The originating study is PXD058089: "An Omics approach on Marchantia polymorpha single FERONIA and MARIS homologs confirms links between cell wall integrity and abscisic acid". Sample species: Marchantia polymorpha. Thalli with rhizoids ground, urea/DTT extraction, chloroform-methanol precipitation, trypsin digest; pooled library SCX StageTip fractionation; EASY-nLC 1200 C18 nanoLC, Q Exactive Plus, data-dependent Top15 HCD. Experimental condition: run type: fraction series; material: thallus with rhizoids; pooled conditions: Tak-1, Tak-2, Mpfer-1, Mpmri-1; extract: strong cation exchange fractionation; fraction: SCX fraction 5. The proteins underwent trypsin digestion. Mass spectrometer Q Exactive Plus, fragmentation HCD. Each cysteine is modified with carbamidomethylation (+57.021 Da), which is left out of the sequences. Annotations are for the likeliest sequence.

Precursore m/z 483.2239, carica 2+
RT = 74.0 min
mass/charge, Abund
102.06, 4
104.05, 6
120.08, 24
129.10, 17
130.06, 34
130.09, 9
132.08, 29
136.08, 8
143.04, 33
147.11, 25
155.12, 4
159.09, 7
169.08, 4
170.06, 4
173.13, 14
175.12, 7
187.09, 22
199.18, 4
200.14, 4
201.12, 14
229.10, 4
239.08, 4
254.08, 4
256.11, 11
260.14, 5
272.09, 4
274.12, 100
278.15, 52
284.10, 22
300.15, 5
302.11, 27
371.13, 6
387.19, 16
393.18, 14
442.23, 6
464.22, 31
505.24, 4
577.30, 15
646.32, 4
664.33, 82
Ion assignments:
* 147.11 = y1+ +K
* 278.15 = y2+ +M
* 393.18 = y3+ +D
* 464.22 = y4+ +A
* 577.30 = y5+ +I
* 664.33 = y6+ +S
* 302.11 = b2+ +DW
* 129.10 = y1-H2O+
* 130.09 = y1-NH3+
* 260.14 = y2-H2O+
* 646.32 = y6-H2O+
* 284.10 = b2-H2O+
* 371.13 = b3-H2O+
* 274.12 = a2+
* 173.13 = internal-SI-CO
* 201.12 = internal-SI
* 300.15 = internal-IAD
* 387.19 = internal-SIAD
* 104.05 = immonium M
* 159.09 = immonium W
Shortlist:
1) DWSIADMK - very strong
Mods: none
Chemical formula: C42H64N10O14S
Calculated mass: 964.4324 Da
Precursor mass error: +0.9 ppm
Bond coverage: 6 of 7
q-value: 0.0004
Residues the ladder does not order: D1-W2